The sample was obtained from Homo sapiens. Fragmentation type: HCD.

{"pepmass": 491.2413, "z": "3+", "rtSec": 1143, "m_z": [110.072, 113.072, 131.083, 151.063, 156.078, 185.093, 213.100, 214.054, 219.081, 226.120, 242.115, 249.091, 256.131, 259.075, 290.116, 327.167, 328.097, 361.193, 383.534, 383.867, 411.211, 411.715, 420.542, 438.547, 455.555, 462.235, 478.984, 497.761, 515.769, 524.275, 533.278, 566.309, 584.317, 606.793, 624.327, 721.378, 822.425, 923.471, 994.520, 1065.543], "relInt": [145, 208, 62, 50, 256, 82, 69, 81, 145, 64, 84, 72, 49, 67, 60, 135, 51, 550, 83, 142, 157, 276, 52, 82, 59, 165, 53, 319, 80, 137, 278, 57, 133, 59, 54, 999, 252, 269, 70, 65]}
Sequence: ASTM(+15.99)AATTPSRPAGH 99%
Calculated mass: 1470.6885 Da; Share of listed intensity explained: 77%; Bond coverage: 10 of 14; From protein: Protein CIMAP1D (CIMAP1D, Q3SX64); Organism: Homo sapiens; Order not fixed by the main ion series: A1-S2, S10-A13
Annotated peaks: 110.072 [immonium H]; 131.083 [a2]; 156.078 [y1]; 185.093 [int(PS)]; 213.100 [y2]; 219.081 [int(M(+15.99)A)]; 226.120 [int(PAG)]; 242.115 [b3-H2O]; 249.091 [int(TM(+15.99))]; 290.116 [int(M(+15.99)AA)]; 361.193 [y7(2+)]; 411.715 [y8(2+)]; 438.547 [y13(3+)]; 462.235 [y9(2+)]; 497.761 [y10(2+)]; 524.275 [y11-H2O(2+)]; 533.278 [y11(2+)]; 566.309 [int(PSRPAG)]; 606.793 [y12(2+)]; 624.327 [y6]; 721.378 [y7]; 822.425 [y8]; 923.471 [y9]; 994.520 [y10]; 1065.543 [y11]